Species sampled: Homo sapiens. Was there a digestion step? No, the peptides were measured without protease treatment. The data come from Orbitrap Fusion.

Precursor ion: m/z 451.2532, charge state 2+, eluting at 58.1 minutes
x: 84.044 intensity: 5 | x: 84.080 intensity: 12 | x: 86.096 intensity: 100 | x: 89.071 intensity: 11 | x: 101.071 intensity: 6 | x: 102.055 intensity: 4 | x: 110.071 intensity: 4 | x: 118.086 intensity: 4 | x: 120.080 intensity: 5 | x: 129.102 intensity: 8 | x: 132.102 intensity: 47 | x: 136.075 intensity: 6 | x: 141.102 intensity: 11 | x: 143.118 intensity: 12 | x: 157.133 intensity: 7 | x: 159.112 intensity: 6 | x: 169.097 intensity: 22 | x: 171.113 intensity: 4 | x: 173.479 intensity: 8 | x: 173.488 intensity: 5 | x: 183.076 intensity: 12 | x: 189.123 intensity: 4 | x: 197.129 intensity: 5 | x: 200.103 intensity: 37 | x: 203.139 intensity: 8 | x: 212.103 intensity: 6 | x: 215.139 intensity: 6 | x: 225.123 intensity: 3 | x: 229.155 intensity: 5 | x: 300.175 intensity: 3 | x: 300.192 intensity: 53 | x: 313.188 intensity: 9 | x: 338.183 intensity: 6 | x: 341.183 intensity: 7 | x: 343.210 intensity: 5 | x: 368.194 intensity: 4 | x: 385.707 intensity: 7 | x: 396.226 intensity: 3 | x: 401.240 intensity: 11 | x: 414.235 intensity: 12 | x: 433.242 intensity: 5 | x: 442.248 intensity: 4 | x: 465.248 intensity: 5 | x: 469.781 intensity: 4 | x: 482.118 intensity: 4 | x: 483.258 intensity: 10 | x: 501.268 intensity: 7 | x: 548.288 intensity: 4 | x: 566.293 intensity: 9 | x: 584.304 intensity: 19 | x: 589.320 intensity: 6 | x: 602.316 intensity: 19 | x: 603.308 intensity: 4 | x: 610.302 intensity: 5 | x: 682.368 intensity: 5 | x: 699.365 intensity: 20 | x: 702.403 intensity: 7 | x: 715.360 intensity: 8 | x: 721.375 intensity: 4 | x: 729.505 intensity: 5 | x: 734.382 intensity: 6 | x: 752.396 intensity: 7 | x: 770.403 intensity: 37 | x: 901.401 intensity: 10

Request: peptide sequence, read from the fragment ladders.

The precursor at m/z 451.2532 with charge 2+ has a neutral mass of 900.492 Da.

y series, read from the C-terminus, starting from water plus a proton (19.018):
y1 132.102: +113.084 = L/I
y2 203.139: +71.037 = A
y3 300.192: +97.053 = P
y4 401.240: +101.048 = T
y6 589.320: +188.080 = tentatively G + M, or S + T, order unknown
y7 702.403: +113.083 = L/I
The gap from the last y ion to the whole peptide (MH+) is 199.10, which corresponds to tentatively A + Q, order unknown

b series, read from the N-terminus, beginning at a proton (1.007):
b2 200.103: +199.096 = tentatively A + Q, order unknown
b3 313.188: +113.085 = L/I
b4 414.235: +101.047 = T
b5 501.268: +87.033 = S
b6 602.316: +101.048 = T
b7 699.365: +97.049 = P
b8 770.403: +71.038 = A
Mass difference, last b ion to MH+ minus H2O: 113.09 = L/I

Reading, N- to C-terminus: (199.096 Da)LTSTPAL (unresolved stretches are given as masses). L stands for leucine or isoleucine, which have the same mass.

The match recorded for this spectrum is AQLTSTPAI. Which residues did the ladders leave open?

199.096: AQ, 199.096 by calculation
Total: 900.492 Da calculated, 900.492 Da from the precursor.

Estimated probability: 99%
Interpreted peaks: imm. L/I 86.096, y3 300.192, y1 132.102, b8 770.403, b2 200.103, int. PA 169.097, b7 699.365, b6 602.316, b6-H2O 584.304, b4 414.235, b2-NH3 183.076, int. PA-CO 141.102, y4 401.240, b5-H2O 483.258, b3 313.188, y2 203.139, y7 702.403, b5 501.268, b8-H2O 752.396, int. LT 215.139, y6 589.320, imm. Q 101.071, int. LT-H2O 197.129, imm. Q-NH3 84.044, parent-H2O++ 442.248, b4-H2O 396.226